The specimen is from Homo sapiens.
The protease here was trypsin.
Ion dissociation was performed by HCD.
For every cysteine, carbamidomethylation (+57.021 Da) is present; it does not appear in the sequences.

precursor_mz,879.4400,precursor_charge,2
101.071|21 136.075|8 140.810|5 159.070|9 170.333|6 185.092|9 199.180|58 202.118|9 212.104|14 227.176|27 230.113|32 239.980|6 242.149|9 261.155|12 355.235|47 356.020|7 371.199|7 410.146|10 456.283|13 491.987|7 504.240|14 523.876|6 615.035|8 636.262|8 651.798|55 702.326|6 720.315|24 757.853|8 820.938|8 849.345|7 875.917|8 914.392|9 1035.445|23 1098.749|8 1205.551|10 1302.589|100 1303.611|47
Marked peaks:
| m/z | ion |
|---|---|
| 101.071 | imm. Q |
| 199.180 | a2 |
| 202.118 | QT-CO internal |
| 212.104 | QT-H2O internal |
| 227.176 | b2 |
| 230.113 | QT internal |
| 242.149 | IQ internal |
| 261.155 | y2 |
| 355.235 | b3 |
| 456.283 | b4 |
| 504.240 | y4 |
| 651.798 | y11^2+ |
| 702.326 | y12^2+ |
| 720.315 | y6 |
| 757.853 | y13-NH3^2+ |
| 849.345 | y7 |
| 1035.445 | y8 |
| 1205.551 | y10 |
| 1302.589 | y11 |
Candidate: IIQTPGLWESEN(deam)QNK
Probability: 0.50
Could also be: IIQTPGLWESENQ(deam)NK [0.45]
Species: Homo sapiens